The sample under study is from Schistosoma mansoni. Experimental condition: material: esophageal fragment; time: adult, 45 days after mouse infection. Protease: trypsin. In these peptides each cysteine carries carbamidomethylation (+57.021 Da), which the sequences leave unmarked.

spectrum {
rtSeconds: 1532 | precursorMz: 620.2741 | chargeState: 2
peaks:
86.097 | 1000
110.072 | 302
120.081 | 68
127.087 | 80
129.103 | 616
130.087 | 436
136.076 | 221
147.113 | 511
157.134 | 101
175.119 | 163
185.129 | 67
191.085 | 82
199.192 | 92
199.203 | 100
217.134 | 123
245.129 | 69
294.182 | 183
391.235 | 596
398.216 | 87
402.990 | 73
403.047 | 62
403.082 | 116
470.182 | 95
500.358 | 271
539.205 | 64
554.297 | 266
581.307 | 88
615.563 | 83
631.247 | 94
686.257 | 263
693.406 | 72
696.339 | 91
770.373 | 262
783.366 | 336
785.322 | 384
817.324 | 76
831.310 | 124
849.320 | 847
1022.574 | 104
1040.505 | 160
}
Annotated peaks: y1 at 147.113, y2 at 294.182, y3 at 391.235, y4 at 554.297, y6 at 770.373, b4 at 470.182, b6 at 686.257, b7 at 849.320, y1-H2O at 129.103, y1-NH3 at 130.087, b5-H2O at 539.205, b7-CH4SO at 785.322, b7-H2O at 831.310, a2 at 191.085, internal PF-CO at 217.134, internal PF at 245.129, Imm-H at 110.072, Imm-F at 120.081, Imm-Y at 136.076
Potential peptides:
* M[+15.9949]ANHSEYPFK - 90%
Elemental formula: C55H78N14O17S; Matched intensity: 62%; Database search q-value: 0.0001; Protein's organism: Schistosoma mansoni; Neutral mass: 1238.534 Da; Order not shown by the fragments: M1-H4, S5-E6